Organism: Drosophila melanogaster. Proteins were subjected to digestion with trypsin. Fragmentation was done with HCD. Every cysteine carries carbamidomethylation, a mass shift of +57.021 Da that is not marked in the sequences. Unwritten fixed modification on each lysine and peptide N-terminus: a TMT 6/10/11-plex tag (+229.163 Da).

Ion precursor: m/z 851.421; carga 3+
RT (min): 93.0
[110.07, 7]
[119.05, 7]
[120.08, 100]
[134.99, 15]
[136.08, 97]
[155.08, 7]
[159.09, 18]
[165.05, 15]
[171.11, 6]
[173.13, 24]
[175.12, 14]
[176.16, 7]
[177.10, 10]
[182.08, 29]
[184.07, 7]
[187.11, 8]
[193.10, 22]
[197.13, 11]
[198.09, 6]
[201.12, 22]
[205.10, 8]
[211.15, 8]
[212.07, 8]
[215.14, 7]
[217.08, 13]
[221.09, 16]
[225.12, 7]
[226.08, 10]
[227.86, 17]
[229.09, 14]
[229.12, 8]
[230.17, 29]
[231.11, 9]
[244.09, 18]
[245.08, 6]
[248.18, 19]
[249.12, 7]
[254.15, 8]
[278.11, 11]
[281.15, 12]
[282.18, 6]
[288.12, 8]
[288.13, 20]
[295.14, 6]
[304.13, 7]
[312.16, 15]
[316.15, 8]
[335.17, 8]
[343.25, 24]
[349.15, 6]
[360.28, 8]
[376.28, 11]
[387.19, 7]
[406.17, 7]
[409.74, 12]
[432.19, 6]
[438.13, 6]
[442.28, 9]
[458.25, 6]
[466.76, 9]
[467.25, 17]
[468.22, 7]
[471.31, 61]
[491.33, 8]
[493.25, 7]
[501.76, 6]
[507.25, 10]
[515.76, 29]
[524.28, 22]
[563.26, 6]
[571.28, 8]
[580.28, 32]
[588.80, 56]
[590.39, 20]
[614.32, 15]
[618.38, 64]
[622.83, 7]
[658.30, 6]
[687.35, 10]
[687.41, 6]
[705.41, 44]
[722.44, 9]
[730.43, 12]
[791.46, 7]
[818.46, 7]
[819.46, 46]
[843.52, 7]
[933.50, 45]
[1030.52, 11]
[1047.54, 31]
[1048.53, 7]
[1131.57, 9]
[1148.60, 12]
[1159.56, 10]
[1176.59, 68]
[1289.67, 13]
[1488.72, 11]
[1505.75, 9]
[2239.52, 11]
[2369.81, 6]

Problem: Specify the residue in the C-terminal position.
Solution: Tyrosine [Y].

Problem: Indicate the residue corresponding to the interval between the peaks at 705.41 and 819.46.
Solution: It works out to 114.05, which fits asparagine (N) (residue mass 114.04).

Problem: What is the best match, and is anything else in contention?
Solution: LQFSNNNEITDVAAGYGFTVY (0.99)

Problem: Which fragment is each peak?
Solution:
182.08	y1
281.15	y2
343.25	b1
471.31	b2
618.38	b3
705.41	b4
819.46	b5
933.50	b6
1047.54	b7
1176.59	b8
1289.67	b9
1505.75	b11
687.41	b4-H2O
1030.52	b7-NH3
1159.56	b8-NH3
1488.72	b11-NH3
590.39	a3
791.46	a5
1148.60	a8
171.11	int. VA
173.13	int. TV-CO
177.10	int. GF-CO
193.10	int. GY-CO
197.13	int. IT-H2O
201.12	int. TV
205.10	int. GF
215.14	int. IT
217.08	int. TD
221.09	int. GY
226.08	int. NE-H2O
229.09	int. NN
231.11	int. FT-H2O
244.09	int. NE
249.12	int. FT
278.11	int. GYG
316.15	int. TDV
349.15	int. FSN
387.19	int. TDVA
120.08	imm F
136.08	imm Y
230.17	cleaved tag

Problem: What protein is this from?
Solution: RH09889p (CG3862, A9UND2), residues 88 to 108 (shared; other genes: 1).

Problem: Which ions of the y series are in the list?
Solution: y1 and y2.

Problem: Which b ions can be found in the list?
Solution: b1, b2, b3, b4, b5, b6, b7, b8, b9 and b11.